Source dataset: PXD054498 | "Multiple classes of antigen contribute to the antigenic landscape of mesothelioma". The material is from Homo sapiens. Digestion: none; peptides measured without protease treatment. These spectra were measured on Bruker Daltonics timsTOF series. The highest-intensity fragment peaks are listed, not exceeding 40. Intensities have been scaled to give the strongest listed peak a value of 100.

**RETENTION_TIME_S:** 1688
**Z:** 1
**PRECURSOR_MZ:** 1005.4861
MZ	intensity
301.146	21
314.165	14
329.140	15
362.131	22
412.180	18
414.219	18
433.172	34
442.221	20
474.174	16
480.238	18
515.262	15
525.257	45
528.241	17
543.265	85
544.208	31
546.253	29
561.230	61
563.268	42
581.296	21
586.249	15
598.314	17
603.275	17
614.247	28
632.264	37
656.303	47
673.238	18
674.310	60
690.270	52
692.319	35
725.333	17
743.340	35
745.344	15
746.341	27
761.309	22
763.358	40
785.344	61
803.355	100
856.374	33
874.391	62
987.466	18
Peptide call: IEAQTMEAL, 0.99
Calculated monoisotopic mass: 1004.4848 Da | Share of listed intensity explained: 60% | Cleavages seen: 7 of 8 | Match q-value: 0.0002 | Source protein: Ribosome-binding protein 1 (RRBP1, Q9P2E9) | Protein positions: 1059-1067 | Species: Homo sapiens | Observed mass: 1004.479 Da
Fragment assignments: 301.146: AQT internal, 314.165: b3, 329.140: EAQ internal, 362.131: TME internal, 433.172: TMEA internal, 442.221: b4, 525.257: b5-H2O, 543.265: b5, 546.253: y5-H2O, 656.303: b6-H2O, 674.310: b6, 692.319: y6, 745.344: y7-H2O, 746.341: y7-NH3, 763.358: y7, 785.344: b7-H2O, 803.355: b7, 856.374: b8-H2O, 874.391: b8, 987.466: parent-H2O